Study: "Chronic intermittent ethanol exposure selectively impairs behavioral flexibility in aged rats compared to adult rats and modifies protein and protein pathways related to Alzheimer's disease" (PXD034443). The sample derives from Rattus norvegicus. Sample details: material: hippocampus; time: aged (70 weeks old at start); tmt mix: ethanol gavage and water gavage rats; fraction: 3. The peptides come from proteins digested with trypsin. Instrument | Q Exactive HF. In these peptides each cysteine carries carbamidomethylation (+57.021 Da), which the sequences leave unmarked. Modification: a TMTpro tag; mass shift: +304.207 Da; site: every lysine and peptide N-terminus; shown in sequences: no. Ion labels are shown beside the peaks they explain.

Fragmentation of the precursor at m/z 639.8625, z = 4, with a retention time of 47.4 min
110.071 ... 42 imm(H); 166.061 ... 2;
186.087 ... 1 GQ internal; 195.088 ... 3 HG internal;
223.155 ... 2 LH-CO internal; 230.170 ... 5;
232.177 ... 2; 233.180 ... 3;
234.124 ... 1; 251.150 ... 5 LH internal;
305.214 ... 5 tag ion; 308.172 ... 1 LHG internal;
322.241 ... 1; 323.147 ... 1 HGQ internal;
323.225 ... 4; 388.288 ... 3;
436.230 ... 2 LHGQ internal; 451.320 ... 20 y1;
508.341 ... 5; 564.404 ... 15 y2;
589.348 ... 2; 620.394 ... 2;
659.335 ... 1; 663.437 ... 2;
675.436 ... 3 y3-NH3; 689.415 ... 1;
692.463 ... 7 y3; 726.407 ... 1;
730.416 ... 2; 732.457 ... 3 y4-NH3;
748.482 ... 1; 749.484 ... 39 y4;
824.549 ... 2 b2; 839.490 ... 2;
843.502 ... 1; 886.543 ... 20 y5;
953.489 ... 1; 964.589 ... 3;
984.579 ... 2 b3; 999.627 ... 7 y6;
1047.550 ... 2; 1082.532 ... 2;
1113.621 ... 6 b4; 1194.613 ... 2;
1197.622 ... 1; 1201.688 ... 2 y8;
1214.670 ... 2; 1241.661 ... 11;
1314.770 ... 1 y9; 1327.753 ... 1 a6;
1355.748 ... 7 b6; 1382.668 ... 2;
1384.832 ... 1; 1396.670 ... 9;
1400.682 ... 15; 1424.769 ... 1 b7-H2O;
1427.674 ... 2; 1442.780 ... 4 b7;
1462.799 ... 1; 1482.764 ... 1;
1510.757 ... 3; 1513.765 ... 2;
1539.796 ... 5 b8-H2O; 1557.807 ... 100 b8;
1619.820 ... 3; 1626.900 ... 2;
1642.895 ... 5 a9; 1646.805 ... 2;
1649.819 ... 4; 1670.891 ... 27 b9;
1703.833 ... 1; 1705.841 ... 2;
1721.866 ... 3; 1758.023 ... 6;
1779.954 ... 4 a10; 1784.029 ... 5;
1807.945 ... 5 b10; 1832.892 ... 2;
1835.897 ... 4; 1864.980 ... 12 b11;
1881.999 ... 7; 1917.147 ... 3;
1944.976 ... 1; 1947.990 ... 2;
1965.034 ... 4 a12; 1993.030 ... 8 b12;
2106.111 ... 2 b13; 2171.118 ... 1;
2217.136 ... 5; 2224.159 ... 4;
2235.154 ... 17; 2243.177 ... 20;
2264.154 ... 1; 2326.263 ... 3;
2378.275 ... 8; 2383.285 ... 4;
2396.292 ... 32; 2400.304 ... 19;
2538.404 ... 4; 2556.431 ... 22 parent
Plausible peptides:
#1 SKCEELSDLHGQLK: almost certain, 99%
Molecular formula: C92[13C]21H189N23[15N]6O34S
Matched intensity: 60%
Cleavages seen: 12 of 13
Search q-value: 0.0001
Protein: Ribosome-binding protein 1 (Rrbp1, F1M853)
Protein positions: 981-994
Organism: Rattus norvegicus
Order taken from the database: S1-K2